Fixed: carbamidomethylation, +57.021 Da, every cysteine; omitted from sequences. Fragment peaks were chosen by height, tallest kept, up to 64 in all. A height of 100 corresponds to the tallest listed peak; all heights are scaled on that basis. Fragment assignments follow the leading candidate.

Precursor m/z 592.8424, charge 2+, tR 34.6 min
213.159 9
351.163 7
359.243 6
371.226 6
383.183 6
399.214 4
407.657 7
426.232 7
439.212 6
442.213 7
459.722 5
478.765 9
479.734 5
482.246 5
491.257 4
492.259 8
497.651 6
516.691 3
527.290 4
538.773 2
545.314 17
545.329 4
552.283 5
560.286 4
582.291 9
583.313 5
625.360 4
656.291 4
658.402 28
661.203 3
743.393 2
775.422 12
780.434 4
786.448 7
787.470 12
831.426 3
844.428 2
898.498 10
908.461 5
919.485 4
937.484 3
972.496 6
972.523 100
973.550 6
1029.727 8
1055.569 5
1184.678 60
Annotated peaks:
972.523	y8
1184.678	precursor
658.402	y5
545.314	y4
213.159	b2
786.448	y6
359.243	y3
527.290	b5
Peptide matches: {"IVGEQLWAIR": "99%"}
Mods: none
Calculated mass: 1183.6713 Da
Explained intensity: 51%
Cleavages seen: 5 of 9
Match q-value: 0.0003
Observed mass: 1183.670 Da
Order not shown by the fragments: I1-V2, G3-E4, A8-R10

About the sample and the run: Origin (species): Nicotiana benthamiana. The sample: material: leaf; treatment: TurboID-EYFP-p14 (bait); extract: streptavidin enrichment of biotinylated proteins; dose: 200 µM biotin; time: 40 h post-infiltration plus 6 h biotin; method: timsTOF Pro 2, DDA. Enzyme: trypsin.